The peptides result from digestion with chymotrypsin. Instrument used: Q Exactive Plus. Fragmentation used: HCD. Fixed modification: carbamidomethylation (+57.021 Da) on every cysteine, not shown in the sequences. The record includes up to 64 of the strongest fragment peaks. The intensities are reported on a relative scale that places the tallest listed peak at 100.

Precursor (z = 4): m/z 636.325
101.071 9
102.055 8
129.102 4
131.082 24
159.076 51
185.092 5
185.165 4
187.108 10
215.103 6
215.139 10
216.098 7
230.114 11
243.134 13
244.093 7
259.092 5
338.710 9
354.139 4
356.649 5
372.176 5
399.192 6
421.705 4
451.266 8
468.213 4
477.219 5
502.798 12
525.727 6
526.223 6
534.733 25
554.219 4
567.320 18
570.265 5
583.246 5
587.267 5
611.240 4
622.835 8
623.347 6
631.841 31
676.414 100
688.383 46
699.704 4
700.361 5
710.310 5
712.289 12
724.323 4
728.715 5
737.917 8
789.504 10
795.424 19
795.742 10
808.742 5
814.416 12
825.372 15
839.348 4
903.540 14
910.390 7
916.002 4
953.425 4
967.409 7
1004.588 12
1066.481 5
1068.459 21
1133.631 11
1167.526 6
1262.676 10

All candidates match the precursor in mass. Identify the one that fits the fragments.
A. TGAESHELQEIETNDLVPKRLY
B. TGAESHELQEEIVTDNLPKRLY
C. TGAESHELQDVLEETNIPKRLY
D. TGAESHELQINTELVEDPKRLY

Answer: C
Totals of matched b and y ions: 16 for A, 18 for B, 29 for C and 16 for D.

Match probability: 99%
Interpreted peaks:
101.071: imm. Q
102.055: imm. E
131.082: a2
159.076: b2
187.108: internal DV-28
215.103: internal DV
215.139: internal EL-28
216.098: internal TN
230.114: b3
243.134: internal EL
244.093: internal QD
259.092: internal EE
338.710: y5^2
354.139: internal ESH
356.649: b7^2
372.176: internal LEE
451.266: y3
468.213: b9-18^2
477.219: b9^2
502.798: y8^2
525.727: b10-18^2
526.223: b10-17^2
534.733: b10^2
567.320: y9^2
583.246: b6
622.835: y10-18^2
631.841: y10^2
676.414: y5
688.383: y11^2
699.704: y17^3
712.289: b7
728.715: y18^3
737.917: y12^2
789.504: y6
795.424: y13^2
814.416: y21^3
825.372: b8
903.540: y7
916.002: y15^2
953.425: b9
1004.588: y8
1068.459: b10
1133.631: y9
1167.526: b11
1262.676: y10